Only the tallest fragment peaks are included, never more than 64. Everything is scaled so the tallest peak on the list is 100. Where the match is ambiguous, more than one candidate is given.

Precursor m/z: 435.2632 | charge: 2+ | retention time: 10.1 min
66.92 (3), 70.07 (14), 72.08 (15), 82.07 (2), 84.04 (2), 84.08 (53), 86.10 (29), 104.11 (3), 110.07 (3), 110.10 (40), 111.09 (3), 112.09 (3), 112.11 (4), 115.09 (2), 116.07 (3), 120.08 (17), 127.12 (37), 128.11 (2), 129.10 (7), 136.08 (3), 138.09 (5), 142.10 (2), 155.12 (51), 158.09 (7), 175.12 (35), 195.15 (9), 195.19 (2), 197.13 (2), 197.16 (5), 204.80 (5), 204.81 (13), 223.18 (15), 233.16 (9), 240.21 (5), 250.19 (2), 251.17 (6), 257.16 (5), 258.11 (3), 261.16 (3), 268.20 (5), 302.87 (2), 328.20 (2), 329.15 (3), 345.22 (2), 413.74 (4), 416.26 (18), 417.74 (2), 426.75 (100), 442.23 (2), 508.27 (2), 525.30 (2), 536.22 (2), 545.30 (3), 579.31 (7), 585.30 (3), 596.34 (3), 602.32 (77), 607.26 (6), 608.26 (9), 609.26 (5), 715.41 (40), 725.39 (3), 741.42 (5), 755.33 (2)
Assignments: 175.12 [y1] | 345.22 [y3] | 416.26 [y4] | 545.30 [y5] | 602.32 [y6] | 715.41 [y7] | 155.12 [b1] | 268.20 [b2] | 525.30 [b5] | 596.34 [b6] | 158.09 [y1-NH3] | 257.16 [y2-NH3] | 328.20 [y3-NH3] | 585.30 [y6-NH3] | 250.19 [b2-H2O] | 251.17 [b2-NH3] | 508.27 [b5-NH3] | 579.31 [b6-NH3] | 127.12 [a1] | 240.21 [a2] | 426.75 [precursor-NH3++] | 258.11 [GEA internal] | 329.15 [GEAA internal] | 72.08 [imm V] | 84.04 [imm E-H2O] | 84.08 [imm K-NH3] | 86.10 [imm L/I] | 112.09 [imm R-NH3]
Ranked matches:
  [+26.0157]-KLGEAAVR: 90%
Modified residues: an acetaldehyde adduct on the N-terminus
Precursor error: -1.4 ppm
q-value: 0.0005
Protein: Methylcrotonoyl-CoA carboxylase subunit alpha, mitochondrial (Mccc1, Q99MR8)
Measured neutral mass: 868.512 Da
Residues the ladder does not order: none

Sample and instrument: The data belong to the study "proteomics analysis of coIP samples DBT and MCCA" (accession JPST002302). The sample under study is from Mus musculus. Sample conditions: treatment: anti-MCCA antibody pull-down. Digestion of the proteins employed trypsin. Run on Q Exactive, fragmented with HCD.